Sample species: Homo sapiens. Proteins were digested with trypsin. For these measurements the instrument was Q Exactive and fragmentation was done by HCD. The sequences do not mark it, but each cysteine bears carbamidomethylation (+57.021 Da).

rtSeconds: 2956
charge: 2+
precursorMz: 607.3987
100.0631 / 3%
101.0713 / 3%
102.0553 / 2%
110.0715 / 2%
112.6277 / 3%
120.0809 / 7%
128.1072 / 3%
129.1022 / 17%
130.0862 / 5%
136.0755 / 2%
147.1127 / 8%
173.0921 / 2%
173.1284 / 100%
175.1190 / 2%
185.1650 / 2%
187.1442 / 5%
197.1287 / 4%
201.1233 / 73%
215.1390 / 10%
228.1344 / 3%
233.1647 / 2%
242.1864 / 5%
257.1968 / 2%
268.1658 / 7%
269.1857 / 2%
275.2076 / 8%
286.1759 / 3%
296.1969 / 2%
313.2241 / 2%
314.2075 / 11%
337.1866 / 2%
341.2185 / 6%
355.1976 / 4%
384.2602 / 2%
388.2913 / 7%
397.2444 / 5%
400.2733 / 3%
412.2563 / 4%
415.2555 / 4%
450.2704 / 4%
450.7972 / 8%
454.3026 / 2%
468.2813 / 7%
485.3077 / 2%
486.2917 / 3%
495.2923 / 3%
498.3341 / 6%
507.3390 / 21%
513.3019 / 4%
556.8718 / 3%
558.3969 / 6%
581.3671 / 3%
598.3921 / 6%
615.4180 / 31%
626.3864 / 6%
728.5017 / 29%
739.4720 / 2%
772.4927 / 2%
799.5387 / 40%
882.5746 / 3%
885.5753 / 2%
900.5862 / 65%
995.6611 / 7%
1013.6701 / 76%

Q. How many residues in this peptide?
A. Length: 12 residues.

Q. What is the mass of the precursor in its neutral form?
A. 1212.783 Da, where the mass equals 2 times (m/z − 1.00728).

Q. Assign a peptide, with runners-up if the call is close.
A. TVLTALGGILKK (high)

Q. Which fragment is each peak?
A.
y1-H2O: 129.1022
y1-NH3: 130.0862
y1: 147.1127
internal TA: 173.0921
a2: 173.1284
internal LT-CO: 187.1442
internal LT-H2O: 197.1287
b2: 201.1233
internal LT: 215.1390
internal LGG: 228.1344
internal LK: 242.1864
y2-H2O: 257.1968
internal LTA-H2O: 268.1658
y2: 275.2076
internal LTA: 286.1759
b3-H2O: 296.1969
b3: 314.2075
internal LGGI: 341.2185
y3: 388.2913
b4-H2O: 397.2444
y8 2+: 400.2733
b4: 415.2555
y9 2+: 450.7972
b5-H2O: 468.2813
b5: 486.2917
y10-H2O 2+: 498.3341
y10 2+: 507.3390
y11 2+: 556.8718
y5: 558.3969
b6-H2O: 581.3671
parent-H2O 2+: 598.3921
y6: 615.4180
y7: 728.5017
y8: 799.5387
y9-H2O: 882.5746
y9: 900.5862
y10-H2O: 995.6611
y10: 1013.6701

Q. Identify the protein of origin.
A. Myoglobin (MB, P02144), residues 68 to 79.

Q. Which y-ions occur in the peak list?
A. y1, y2, y3, y5, y6, y7, y8, y9, y10 and y11.